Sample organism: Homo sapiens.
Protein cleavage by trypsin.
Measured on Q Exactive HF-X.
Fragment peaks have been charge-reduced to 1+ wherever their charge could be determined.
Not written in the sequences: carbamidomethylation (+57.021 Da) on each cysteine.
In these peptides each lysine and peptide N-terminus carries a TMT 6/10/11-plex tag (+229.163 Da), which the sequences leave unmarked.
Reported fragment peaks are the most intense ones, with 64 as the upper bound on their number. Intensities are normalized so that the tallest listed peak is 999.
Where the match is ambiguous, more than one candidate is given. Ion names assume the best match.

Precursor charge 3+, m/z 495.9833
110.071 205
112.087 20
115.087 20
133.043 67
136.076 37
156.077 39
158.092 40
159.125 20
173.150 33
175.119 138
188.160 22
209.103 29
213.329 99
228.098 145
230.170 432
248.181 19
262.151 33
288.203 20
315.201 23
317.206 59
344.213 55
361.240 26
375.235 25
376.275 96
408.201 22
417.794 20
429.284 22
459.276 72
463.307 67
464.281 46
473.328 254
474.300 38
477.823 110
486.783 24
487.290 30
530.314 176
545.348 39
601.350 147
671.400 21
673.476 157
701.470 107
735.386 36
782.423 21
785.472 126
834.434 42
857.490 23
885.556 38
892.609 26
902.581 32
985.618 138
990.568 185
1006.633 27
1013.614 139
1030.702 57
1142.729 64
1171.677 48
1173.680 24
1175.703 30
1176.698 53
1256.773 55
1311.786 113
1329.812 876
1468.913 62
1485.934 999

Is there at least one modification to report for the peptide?
The answer is no.

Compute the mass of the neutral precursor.
1484.928 Da [(m/z − 1.00728) × 3].

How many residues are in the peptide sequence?
Length: 7 residues.

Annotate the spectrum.
230.170: intact tag, 344.213: b1, 376.275: y1, 473.328: y2, 673.476: a2, 701.470: b2, 785.472: y5, 885.556: b4, 985.618: a5, 1013.614: b5, 1142.729: y6, 1485.934: prec

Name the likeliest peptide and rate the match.
NKPSQPK - probable

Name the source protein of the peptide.
A-kinase anchor protein 13 (AKAP13, Q12802), residues 1865 to 1871.

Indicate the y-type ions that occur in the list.
y1, y2, y5 and y6.

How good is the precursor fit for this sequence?
From the calculated m/z, 495.9834, an error of -0.2 ppm follows.

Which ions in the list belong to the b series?
b1, b2, b4 and b5.